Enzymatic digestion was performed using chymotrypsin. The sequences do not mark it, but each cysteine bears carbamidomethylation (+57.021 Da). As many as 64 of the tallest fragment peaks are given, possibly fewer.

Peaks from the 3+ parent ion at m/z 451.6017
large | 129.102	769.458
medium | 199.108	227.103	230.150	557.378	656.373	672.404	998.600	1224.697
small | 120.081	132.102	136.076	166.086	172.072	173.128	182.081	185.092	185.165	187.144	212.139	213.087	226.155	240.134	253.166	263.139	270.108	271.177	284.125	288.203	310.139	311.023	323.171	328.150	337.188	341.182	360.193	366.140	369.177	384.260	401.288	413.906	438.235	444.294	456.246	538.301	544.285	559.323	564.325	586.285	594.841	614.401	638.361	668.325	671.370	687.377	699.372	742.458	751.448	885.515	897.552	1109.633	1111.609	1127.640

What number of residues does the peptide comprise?
Number of residues: 12.

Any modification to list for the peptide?
No reportable modification.

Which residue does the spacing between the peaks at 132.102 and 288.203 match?
Observed 156.101, residue mass 156.101, matched to arginine (R).

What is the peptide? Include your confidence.
* KPETKPDGVIRL (prob. 0.99)

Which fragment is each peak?
y1 at 132.102, int(PD-CO) at 185.092, int(PE-CO) at 199.108, int(TK-H2O) at 212.139, int(PD) at 213.087, b2 at 226.155, int(PE) at 227.103, int(TK) at 230.150, int(PDG) at 270.108, y2-NH3 at 271.177, y2 at 288.203, int(PET-H2O) at 310.139, int(PET) at 328.150, b3-H2O at 337.188, int(KPD) at 341.182, int(PDGV) at 369.177, y3-NH3 at 384.260, y3 at 401.288, b4-H2O at 438.235, b4 at 456.246, y5 at 557.378, y10^2 at 564.325, int(PDGVIR) at 638.361, int(PETKPD) at 668.325, y6 at 672.404, y7-H2O at 751.448, y7 at 769.458, y8 at 897.552, y9 at 998.600, y10-H2O at 1109.633, y10 at 1127.640, y11 at 1224.697